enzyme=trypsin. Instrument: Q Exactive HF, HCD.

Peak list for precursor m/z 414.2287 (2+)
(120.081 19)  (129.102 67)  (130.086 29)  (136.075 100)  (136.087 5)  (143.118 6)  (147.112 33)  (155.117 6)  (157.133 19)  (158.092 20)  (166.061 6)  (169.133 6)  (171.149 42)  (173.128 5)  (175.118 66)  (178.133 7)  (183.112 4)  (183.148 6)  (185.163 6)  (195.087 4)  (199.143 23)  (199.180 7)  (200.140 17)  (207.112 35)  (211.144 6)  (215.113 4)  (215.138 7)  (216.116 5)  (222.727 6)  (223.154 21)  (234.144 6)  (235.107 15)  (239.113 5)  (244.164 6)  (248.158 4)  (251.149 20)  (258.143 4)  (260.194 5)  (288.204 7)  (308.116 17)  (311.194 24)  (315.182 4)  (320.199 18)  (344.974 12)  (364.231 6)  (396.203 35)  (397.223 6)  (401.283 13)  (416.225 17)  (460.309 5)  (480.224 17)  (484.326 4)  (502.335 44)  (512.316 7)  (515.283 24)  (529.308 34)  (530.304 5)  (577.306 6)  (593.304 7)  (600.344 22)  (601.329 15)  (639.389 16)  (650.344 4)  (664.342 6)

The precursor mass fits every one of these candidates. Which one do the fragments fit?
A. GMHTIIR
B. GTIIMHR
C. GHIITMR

(A)

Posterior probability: 98%
Peak identities:
  158.09 y1-NH3
  175.12 y1
  288.20 y2
  308.12 b3-H2O
  311.19 y5-H2O++
  320.20 y5++
  401.28 y3
  484.33 y4-H2O
  502.34 y4
  639.39 y5